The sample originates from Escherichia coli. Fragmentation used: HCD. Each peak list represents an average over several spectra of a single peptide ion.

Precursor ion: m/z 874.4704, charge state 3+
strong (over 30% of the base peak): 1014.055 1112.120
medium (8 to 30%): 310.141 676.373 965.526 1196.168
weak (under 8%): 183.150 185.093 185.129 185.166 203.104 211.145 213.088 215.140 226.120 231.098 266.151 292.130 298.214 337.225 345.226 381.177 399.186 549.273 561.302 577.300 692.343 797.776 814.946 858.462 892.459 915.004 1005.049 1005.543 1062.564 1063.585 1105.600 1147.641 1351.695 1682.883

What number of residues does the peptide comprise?
Number of residues: 25.

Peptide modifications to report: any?
Negative.

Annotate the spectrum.
345.226 (y3); 561.302 (y5); 892.459 (y8); 1062.564 (y10); 814.946 (y15^2+); 858.462 (y16^2+); 915.004 (y17^2+); 1014.055 (y19^2+); 1063.585 (y20^2+); 1112.120 (y21^2+); 1147.641 (y22^2+); 1196.168 (y23^2+); 797.776 (y23^3+); 231.098 (b2); 399.186 (b4); 1005.049 (y19-H2O^2+); 1005.543 (y19-NH3^2+); 213.088 (b2-H2O); 310.141 (b3-H2O); 381.177 (b4-H2O); 577.300 (b6-H2O); 203.104 (a2); 183.150 (PL-CO internal); 185.093 (SP internal); 211.145 (PL internal); 215.140 (TL internal); 266.151 (PAP internal)

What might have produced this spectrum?
1. ETPAPVPTLSPLRAEAVSIMTDAVR - near certain